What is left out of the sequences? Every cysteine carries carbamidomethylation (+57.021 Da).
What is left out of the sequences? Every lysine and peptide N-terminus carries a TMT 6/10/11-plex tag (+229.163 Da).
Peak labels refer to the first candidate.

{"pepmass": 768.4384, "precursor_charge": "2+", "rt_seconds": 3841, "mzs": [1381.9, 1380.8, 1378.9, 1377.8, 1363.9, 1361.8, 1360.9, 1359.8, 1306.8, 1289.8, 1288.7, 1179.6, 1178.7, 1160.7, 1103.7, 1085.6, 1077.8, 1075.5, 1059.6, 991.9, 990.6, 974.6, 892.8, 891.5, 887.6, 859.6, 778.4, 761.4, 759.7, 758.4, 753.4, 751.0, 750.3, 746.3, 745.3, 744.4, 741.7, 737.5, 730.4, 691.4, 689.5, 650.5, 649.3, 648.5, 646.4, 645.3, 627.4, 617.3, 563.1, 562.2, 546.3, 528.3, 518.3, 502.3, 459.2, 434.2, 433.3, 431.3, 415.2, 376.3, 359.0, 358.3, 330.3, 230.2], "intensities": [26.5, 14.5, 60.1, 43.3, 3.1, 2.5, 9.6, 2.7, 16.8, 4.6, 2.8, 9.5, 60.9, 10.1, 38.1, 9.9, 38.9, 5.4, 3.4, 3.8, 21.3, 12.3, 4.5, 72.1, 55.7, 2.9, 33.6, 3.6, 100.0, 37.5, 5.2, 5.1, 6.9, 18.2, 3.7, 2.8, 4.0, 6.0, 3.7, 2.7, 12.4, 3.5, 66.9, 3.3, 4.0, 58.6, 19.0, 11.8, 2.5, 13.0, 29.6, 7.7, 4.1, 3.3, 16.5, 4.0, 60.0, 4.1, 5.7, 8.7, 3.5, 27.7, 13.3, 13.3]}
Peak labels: 330.3 (a_1); 358.3 (b_1); 376.3 (y_1); 415.2 (y_2-H2O); 431.3 (a_2); 433.3 (y_2); 434.2 (y_2+i); 459.2 (b_2); 518.3 (a_3); 528.3 (b_3-H2O); 546.3 (b_3); 562.2 (y_3); 563.1 (y_3+i); 617.3 (a_4); 627.4 (b_4-H2O); 645.3 (b_4); 646.4 (b_4+i); 649.3 (y_4); 730.4 (a_5); 758.4 (b_5); 759.7 (p-H2O²⁺); 761.4 (y_5-NH3); 778.4 (y_5); 859.6 (a_6); 887.6 (b_6); 891.5 (y_6); 974.6 (b_7); 990.6 (y_7); 1059.6 (y_8-H2O); 1075.5 (a_8); 1077.8 (y_8); 1085.6 (b_8-H2O); 1103.7 (b_8); 1160.7 (b_9); 1178.7 (y_9); 1179.6 (y_9+i)
Possible identities:
* QTSVIESEGK	0.99
Mods: only the fixed ones; Calculated mass: 1534.8608 Da; Mass error: +0.9 ppm; Intensity explained: 75%; Bond coverage: 9 of 9; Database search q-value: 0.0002; Protein's organism: Paratrimastix pyriformis

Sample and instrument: The sample was obtained from Paratrimastix pyriformis. Sample conditions: material: cells; tmt channels: differential centrifugation subcellular fractions (LOPIT). For digestion, trypsin was used. Tandem mass spectra were obtained on Orbitrap Fusion by means of CID fragmentation. MS2 resolution: low (0.5 m/z tolerance).